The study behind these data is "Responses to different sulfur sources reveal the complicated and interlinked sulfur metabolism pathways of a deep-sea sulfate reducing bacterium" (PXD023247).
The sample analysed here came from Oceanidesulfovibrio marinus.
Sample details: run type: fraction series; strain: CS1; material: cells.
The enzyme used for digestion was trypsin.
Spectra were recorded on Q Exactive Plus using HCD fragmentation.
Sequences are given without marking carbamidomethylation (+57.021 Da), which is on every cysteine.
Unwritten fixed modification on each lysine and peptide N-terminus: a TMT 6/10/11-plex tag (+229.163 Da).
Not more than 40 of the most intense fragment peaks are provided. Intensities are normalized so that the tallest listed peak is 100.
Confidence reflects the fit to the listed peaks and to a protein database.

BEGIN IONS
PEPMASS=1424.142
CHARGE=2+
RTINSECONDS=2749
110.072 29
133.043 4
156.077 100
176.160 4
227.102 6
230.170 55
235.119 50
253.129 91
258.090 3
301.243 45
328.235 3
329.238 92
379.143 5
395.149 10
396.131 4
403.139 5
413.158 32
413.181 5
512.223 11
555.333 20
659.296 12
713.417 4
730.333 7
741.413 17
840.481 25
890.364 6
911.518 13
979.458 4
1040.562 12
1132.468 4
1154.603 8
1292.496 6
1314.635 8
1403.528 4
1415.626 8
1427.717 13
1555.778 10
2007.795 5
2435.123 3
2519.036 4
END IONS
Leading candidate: VPEWVAENCIQCNQCAFVCPH
Reliability: 0.99
Other candidates: none found
Modified residues: only the fixed ones | Molecular formula: C119[13C]4H184N33[15N]O36S4 | Explained intensity: 98% | Cleavages seen: 18 of 20 | Protein: Pyruvate:ferredoxin oxidoreductase (nifJ, A0ABX6NC80) | Protein positions: 678-698 | Taxon: Oceanidesulfovibrio marinus | Neutral mass: 2846.269 Da | Order not fixed by the main ion series: P2-E3, N13-Q14
Explained peaks:
y1 156.077
y2 253.129
y3 413.158
y4 512.223
y5 659.296
y6 730.333
y7 890.364
y9 1132.468
y10 1292.496
y16 2007.795
y20 2519.036
b1 329.238
b3 555.333
b4 741.413
b5 840.481
b6 911.518
b7 1040.562
b8 1154.603
b9 1314.635
b10 1427.717
b11 1555.778
b18 2435.123
y2-18 235.119
y3-18 395.149
y11-17 1403.528
a1 301.243
a4 713.417
prec-17^2+ 1415.626
internal PE 227.102
internal CP 258.090
internal CAF 379.143
internal QCN 403.139
internal PEW 413.181
immonium H 110.072
immonium C(cam) 133.043
cleaved tag 230.170